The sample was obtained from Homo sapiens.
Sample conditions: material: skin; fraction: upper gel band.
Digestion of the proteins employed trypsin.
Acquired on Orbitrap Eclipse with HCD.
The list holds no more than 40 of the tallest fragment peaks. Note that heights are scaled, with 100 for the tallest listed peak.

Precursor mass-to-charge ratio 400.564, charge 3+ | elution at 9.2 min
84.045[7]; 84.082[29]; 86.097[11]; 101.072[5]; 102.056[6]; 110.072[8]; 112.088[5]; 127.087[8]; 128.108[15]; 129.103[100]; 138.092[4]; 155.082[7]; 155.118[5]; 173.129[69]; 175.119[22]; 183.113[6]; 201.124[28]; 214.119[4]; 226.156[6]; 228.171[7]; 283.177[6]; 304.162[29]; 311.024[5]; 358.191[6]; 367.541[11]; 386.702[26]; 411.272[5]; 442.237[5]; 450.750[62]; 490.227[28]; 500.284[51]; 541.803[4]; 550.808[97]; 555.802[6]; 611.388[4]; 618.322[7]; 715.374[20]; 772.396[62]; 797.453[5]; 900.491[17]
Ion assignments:
| m/z | ion |
|---|---|
| 84.05 | imm. E-H2O |
| 84.08 | imm. K-NH3 |
| 102.06 | imm. E |
| 112.09 | imm. R-NH3 |
| 127.09 | internal GP-CO |
| 155.08 | internal GP |
| 173.13 | a2+ |
| 175.12 | y1+ |
| 183.11 | b2-H2O+ |
| 201.12 | b2+ |
| 226.16 | internal PK |
| 228.17 | internal VK |
| 283.18 | internal KGP |
| 304.16 | y2+ |
| 358.19 | y6++ |
| 367.54 | y10+++ |
| 386.70 | y7++ |
| 411.27 | internal KGPK |
| 442.24 | y8-NH3++ |
| 450.75 | y8++ |
| 490.23 | y4+ |
| 500.28 | y9++ |
| 541.80 | y10-H2O++ |
| 550.81 | y10++ |
| 618.32 | y5+ |
| 715.37 | y6+ |
| 772.40 | y7+ |
| 900.49 | y8+ |
Leading candidate: VTVKGPKGEER (prob. 0.99)
Elemental formula: C51H90N16O17
Theoretical neutral mass: 1198.6670 Da
Explained intensity: 79%
Bond coverage: 9 of 10
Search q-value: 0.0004
From protein: Filamin-A (FLNA, P21333)
Organism: Homo sapiens
Precursor neutral mass: 1198.670 Da